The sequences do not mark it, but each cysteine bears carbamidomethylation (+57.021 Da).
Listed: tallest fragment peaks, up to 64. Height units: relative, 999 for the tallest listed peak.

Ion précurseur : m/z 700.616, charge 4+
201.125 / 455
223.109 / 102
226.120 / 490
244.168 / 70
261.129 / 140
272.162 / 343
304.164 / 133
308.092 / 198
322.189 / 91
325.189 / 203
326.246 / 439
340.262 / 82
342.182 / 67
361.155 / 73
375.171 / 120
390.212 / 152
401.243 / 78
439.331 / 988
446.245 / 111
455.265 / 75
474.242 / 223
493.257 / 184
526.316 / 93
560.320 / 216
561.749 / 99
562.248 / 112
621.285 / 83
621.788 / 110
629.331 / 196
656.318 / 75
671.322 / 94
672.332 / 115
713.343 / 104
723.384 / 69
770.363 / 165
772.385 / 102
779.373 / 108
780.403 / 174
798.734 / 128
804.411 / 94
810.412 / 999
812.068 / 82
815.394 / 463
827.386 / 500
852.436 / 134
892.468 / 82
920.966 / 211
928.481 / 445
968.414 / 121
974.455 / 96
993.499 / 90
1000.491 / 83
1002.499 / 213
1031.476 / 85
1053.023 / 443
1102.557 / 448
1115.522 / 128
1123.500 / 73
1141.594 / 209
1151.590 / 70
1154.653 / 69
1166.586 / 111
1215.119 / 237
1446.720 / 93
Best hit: TVAVPQVTYHTRPVSYGYGYGIGGTR - 0.99
Mods: none; Chemical formula: C127H191N35O37; Bond coverage: 15 of 25; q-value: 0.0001; Protein's organism: Ixodes scapularis; Neutral mass: 2798.435 Da
Assignments: 201.125 is b2, 244.168 is a3, 272.162 is b3, 325.189 is VPQ internal, 390.212 is y4, 560.320 is y6, 723.384 is y7, 780.403 is y8, 810.412 is y22^3, 852.436 is y16^2, 920.966 is y17^2, 993.499 is y18-H2O^2, 1000.491 is y10, 1002.499 is y18^2, 1053.023 is y19^2, 1102.557 is y20^2, 1166.586 is y21^2, 1215.119 is y22^2, 1446.720 is y14
Looks chimeric with: GGFGFHHGGGGPGFGGGYGGGFR (3+, m/z 699.32): 322.189 is y2, 493.257 is y5, 656.318 is y6, 713.343 is y7, 770.363 is y8, 827.386 is y9, 968.414 is b11, 974.455 is y10, 1031.476 is y11

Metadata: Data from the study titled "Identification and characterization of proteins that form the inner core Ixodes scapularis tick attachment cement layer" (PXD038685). The study's record names Ixodes scapularis and Oryctolagus cuniculus. The sample: extract: urea protein extract, trypsin digest. The proteins had been digested by trypsin. Acquisition instrument: Q Exactive HF.